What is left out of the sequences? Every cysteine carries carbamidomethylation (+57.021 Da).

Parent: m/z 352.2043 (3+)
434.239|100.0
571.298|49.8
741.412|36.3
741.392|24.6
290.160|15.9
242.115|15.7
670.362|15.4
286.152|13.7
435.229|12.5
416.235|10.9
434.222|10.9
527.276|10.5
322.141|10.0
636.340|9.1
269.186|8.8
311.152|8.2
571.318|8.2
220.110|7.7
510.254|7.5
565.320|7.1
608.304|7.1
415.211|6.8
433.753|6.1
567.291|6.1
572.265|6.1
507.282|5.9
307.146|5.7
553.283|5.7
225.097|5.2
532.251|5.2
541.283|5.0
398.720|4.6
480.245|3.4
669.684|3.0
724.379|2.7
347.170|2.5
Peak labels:
* 434.239 = y4
* 571.298 = y5
* 741.392 = y7
* 670.362 = y6
* 286.152 = y5 2+
* 553.283 = y5-H2O
* 225.097 = int. HS
* 724.379 = y7-NH3
Possible identities:
* SIIAVHSTAR | probable
Modifications: none
Chemical formula: C45H79N15O14
Share of listed intensity explained: 47%
Protein's organism: Caulobacter vibrioides

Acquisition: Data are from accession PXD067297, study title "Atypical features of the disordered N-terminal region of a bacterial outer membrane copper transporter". This sample is of Caulobacter vibrioides NA1000 origin. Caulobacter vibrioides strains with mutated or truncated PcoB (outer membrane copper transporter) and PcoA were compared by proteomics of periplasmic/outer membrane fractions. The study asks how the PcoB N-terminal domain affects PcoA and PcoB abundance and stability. Conditions of this sample: strain: NA1000; medium: PYE. Proteolysis was carried out with trypsin. These spectra were measured on timsTOF Pro.